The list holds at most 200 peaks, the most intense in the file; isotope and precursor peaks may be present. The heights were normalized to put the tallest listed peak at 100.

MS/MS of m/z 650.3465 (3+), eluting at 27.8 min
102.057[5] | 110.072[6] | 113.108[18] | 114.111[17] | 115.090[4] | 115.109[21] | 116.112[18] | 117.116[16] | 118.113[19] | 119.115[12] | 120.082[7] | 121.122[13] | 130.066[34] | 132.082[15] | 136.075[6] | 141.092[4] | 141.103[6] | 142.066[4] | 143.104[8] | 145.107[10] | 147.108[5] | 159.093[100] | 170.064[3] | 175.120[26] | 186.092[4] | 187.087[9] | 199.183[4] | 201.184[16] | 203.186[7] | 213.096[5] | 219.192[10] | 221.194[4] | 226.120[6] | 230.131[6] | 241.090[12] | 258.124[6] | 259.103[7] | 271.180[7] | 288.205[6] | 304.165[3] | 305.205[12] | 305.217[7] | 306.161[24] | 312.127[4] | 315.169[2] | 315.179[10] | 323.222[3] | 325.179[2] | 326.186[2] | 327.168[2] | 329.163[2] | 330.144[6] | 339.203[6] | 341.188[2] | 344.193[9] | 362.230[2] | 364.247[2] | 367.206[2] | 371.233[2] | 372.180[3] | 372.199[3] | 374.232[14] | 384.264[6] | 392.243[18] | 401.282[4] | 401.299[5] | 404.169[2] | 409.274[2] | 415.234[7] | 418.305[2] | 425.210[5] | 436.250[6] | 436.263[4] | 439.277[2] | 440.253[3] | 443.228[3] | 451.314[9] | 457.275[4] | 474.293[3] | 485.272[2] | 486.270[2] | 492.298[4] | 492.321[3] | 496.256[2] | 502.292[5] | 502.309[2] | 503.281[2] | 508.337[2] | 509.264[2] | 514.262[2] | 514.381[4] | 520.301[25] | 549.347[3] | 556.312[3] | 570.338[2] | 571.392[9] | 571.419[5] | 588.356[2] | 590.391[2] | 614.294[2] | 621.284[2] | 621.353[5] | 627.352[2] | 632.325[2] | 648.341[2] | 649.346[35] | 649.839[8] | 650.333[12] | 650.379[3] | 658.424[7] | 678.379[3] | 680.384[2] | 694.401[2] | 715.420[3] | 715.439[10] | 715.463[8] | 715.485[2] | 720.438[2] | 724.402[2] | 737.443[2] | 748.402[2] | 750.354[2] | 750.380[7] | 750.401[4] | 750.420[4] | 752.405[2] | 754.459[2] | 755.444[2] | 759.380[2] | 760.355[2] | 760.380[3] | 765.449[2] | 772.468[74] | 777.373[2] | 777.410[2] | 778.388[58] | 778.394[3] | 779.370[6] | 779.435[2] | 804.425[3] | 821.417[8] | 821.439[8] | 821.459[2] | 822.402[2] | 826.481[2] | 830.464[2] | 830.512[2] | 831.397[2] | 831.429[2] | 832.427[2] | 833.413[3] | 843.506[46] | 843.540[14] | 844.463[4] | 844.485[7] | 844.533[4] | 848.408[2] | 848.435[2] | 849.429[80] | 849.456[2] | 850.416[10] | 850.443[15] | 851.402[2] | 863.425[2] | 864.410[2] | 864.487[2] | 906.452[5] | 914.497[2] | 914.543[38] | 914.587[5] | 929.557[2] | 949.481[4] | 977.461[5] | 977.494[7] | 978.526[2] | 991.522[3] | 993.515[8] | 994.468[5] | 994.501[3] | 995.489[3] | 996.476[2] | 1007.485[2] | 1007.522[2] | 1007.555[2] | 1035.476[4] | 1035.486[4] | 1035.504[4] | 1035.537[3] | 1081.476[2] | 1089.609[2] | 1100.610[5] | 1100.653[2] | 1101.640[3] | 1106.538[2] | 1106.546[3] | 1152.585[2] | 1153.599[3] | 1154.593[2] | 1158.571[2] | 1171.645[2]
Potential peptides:
1) (itraq8)-SQEEAWAAGGSGILLR, confident
Error: -7.4 ppm | Bonds covered: 14 of 15 | Residues whose order the peaks leave open: none
Fragment annotation:
113.108  reporter
114.111  reporter
115.109  reporter
116.112  reporter
117.116  reporter
118.113  reporter
119.115  reporter
121.122  reporter
159.093  imm W
175.120  y1
258.124  int AW
259.103  int GGSG
271.180  y2-NH3
288.205  y2
315.169  int GSGI
329.163  int AWA
364.247  a1
384.264  y3-NH3
392.243  b1
401.282  y3
492.298  a2
502.292  b2-H2O
503.281  b2-NH3
514.381  y4
520.301  b2
571.392  y5
621.353  a3
632.325  b3-NH3
658.424  y6
715.439  y7
754.459  y8-H2O
755.444  y8-NH3
760.380  b4-H2O
772.468  y8
778.388  b4
826.481  y9-NH3
831.429  b5-H2O
832.427  b5-H2O M+1
843.506  y9
849.429  b5
914.543  y10
1035.504  b6
1100.610  y11
1106.546  b7
1171.645  y12

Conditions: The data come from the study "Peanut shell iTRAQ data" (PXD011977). The sample was obtained from Arachis hypogaea. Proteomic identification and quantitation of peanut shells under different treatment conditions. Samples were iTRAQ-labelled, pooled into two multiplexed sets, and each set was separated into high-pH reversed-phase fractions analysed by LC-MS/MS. Conditions of this sample: run type: fraction series; material: shell; extract: high-pH reversed-phase peptide fraction; itraq channels: mixed treatment conditions. Protease for the digest: trypsin. The measurements were made on TripleTOF 5600.